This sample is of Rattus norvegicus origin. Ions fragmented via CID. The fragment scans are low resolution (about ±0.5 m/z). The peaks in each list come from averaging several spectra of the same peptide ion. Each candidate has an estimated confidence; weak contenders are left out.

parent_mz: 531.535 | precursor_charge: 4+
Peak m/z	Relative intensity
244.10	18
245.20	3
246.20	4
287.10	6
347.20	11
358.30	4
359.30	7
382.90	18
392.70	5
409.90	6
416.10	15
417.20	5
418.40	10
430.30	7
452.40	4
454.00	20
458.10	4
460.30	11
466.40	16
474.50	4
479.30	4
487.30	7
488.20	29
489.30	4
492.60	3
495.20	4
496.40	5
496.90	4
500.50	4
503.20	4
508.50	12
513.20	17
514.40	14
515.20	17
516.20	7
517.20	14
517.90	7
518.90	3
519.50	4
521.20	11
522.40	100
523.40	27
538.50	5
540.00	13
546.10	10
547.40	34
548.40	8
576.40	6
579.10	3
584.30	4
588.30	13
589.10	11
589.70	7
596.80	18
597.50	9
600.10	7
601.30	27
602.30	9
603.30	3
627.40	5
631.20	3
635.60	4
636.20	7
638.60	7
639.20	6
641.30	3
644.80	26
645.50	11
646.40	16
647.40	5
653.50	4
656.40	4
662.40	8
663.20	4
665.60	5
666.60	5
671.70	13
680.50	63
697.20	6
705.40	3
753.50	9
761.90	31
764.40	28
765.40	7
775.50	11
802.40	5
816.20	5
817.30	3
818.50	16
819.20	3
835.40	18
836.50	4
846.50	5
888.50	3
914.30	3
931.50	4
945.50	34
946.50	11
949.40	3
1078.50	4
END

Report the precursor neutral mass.
Multiplying (m/z − 1.00728) by 4 gives a neutral mass of 2122.111 Da.

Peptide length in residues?
The peptide has 18 residues.

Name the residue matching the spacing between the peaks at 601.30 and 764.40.
Observed 163.10, residue mass 163.06, matched to tyrosine (Y).

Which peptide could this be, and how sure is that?
NLHPLNELFPLAYIEDPK (prob. 0.99)

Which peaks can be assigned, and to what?
244.10 y2; 488.20 y4; 601.30 y5; 764.40 y6; 382.90 y6 2+; 835.40 y7; 418.40 y7 2+; 596.80 y10 2+; 466.40 b8 2+; 1078.50 b9; 540.00 b9 2+; 680.50 b12 2+; 761.90 b13 2+; 584.30 y5-NH3; 347.20 b3-H2O; 818.50 b14 2+ or b7; 489.30 y4 iso1; 602.30 y5 iso1; 765.40 y6 iso1; 836.50 y7 iso1